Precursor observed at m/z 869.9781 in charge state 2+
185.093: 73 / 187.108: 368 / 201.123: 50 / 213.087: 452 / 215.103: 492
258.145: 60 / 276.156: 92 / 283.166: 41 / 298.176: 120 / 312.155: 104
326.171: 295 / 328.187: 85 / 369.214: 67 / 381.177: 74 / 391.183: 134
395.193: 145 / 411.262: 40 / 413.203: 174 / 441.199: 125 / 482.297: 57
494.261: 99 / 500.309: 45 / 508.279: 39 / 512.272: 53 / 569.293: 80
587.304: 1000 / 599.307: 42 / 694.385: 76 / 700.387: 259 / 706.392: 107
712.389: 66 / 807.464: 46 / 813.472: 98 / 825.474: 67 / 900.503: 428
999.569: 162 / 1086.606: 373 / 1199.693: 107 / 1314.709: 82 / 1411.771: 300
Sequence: DVLPDISVSLLPVDEK, 99%
Modifications: none
Molecular formula: C78H131N17O27
Theoretical neutral mass: 1737.9400 Da
Precursor error: +0.9 ppm
Explained intensity: 86%
Neutral mass: 1737.942 Da
Fragment assignments:
int PD-CO	185.093
a2	187.108
int IS	201.123
int PD	213.087
b2	215.103
y2-H2O	258.145
y2	276.156
int PVD	312.155
int LPD	326.171
b3	328.187
y3	391.183
int SLLP	411.262
int PDIS	413.203
int PVDE	441.199
int PDISV	512.272
y5-H2O	569.293
y5	587.304
int PDISVS	599.307
y6	700.387
y13 2+	706.392
y7	813.472
y8	900.503
y9	999.569
y10	1086.606
y11	1199.693
y12	1314.709
y13	1411.771

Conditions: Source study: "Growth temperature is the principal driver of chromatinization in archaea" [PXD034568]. Recorded for this sample: organism: Methanomassiliicoccus luminyensis; strain: DSM 25720; material: cells; extract: whole cell extract; time: 10 days growth. Cleaved with trypsin. The peptide ions were fragmented by HCD; the mass spectrometer was Q Exactive.